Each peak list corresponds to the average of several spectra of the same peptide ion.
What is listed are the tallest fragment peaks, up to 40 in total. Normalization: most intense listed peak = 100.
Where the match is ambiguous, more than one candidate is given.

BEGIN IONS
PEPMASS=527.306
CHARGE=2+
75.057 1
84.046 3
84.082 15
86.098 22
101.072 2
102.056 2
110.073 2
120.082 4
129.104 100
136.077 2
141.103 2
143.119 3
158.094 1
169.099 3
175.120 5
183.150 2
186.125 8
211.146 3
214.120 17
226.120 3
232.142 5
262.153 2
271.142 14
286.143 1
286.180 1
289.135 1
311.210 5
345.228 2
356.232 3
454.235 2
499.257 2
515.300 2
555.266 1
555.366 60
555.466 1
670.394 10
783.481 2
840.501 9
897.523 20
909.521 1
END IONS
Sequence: [+57.0215]-VGGIDPLIGR, very high, 99%
Modified residues: carbamidomethylation on the N-terminus | Calculated mass: 1052.5978 Da | Source protein: ATP-dependent Clp protease ATP-binding subunit ClpA (clpA, P0ABH9) | Location: 182-191 | Protein's organism: Escherichia coli | Order not shown by the fragments: P6-L7
Marked peaks: [(129.104, "a1+"), (555.366, "y5+"), (86.098, "imm L/I"), (897.523, "y9+"), (214.120, "b2+"), (271.142, "b3+"), (670.394, "y6+"), (840.501, "y8+"), (186.125, "a2+"), (232.142, "y2+"), (175.120, "y1+"), (211.146, "internal PL"), (783.481, "y7+"), (183.150, "internal PL-CO"), (345.228, "y3+"), (499.257, "b5+"), (158.094, "y1-NH3+"), (286.143, "internal GID")]

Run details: The specimen is from Escherichia coli. Spectra were acquired by HCD fragmentation.